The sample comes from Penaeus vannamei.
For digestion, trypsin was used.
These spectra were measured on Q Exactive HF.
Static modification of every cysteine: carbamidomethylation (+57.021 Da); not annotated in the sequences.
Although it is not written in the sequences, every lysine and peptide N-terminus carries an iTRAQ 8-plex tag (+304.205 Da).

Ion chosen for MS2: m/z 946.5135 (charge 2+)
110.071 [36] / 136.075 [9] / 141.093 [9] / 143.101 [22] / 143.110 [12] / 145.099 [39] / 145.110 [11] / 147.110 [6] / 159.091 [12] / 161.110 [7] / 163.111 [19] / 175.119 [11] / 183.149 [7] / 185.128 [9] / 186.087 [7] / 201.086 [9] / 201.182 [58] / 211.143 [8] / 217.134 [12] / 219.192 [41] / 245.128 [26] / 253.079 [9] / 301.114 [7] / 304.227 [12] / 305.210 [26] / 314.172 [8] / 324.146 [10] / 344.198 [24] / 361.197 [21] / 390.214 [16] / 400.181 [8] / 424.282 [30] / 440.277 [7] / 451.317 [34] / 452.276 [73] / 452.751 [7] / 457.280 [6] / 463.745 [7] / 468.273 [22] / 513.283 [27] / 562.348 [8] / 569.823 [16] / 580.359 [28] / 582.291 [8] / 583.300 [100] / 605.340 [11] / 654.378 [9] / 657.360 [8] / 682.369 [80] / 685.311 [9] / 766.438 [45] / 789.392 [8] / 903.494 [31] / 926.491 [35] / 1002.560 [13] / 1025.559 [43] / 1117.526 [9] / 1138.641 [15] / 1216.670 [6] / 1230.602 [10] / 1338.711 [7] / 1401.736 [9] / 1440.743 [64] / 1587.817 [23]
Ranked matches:
  FPILAQEIGEEWR [99%]
Mods: only the fixed ones
Monoisotopic mass: 1891.0147 Da
Share of listed intensity explained: 20%
Protein match: Glutathione S-transferase kappa (C7M84_006134, A0A423TFR7)
Protein's organism: Penaeus vannamei
Matched peaks:
159.091 → imm W
175.119 → y1+
305.210 → intact tag
361.197 → y2+
424.282 → a1+
452.276 → b1+
789.392 → y6+
1117.526 → y9+
1230.602 → y10+
1440.743 → y12+
Probable co-eluting peptide: YDVPFVLAEVNADVVHWQK [z=3] - y1+ 451.317, b2+ 583.300, b3+ 682.369, b5+ 926.491, b6+ 1025.559, b7+ 1138.641